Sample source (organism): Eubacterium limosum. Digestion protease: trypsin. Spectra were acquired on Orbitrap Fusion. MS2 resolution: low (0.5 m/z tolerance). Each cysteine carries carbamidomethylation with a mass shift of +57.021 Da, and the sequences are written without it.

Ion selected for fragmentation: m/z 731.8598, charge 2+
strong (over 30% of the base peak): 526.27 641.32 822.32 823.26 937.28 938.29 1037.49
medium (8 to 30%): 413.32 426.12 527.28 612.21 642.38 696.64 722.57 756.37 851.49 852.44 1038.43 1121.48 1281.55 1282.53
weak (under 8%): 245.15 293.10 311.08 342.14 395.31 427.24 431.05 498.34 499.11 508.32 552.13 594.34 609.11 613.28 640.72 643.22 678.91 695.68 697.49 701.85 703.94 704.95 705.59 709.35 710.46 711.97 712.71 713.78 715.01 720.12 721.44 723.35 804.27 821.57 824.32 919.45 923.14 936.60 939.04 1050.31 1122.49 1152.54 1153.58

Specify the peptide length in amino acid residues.
Peptide length = 12 residues.

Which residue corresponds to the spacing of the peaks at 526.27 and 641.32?
gap=115.05; residue=aspartate (D); residue mass=115.03

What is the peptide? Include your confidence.
VIEALDPIWDEY
Confidence in the match: firm

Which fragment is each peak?
| m/z | ion |
|---|---|
| 641.32 | b6 |
| 937.28 | y7 |
| 822.32 | y6 |
| 526.27 | b5 |
| 823.26 | y6 isotope |
| 938.29 | y7 isotope |
| 1037.49 | b9 |
| 851.49 | b8 |
| 642.38 | b6 isotope |
| 612.21 | y4 |
| 1281.55 | b11 |
| 1038.43 | b9 isotope |
| 426.12 | y3 |
| 852.44 | b8 isotope |
| 1282.53 | b11 isotope |
| 413.32 | b4 |
| 722.57 | prec-H2O++ |
| 527.28 | b5 isotope |
| 1121.48 | y9 |
| 1152.54 | b10 |
| 1122.49 | y9 isotope |
| 427.24 | y3 isotope |
| 342.14 | b3 |
| 498.34 | a5 |
| 919.45 | y7-H2O |
| 1153.58 | b10 isotope |
| 395.31 | b4-H2O |
| 311.08 | y2 |
| 804.27 | y6-H2O |
| 508.32 | b5-H2O |
| 293.10 | y2-H2O |

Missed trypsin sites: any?
Zero missed sites.

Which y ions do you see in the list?
y2, y3, y4, y6, y7 and y9.

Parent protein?
Carbohydrate kinase (B2M23_20665, A0AAC9QXZ4), residues 488 to 499.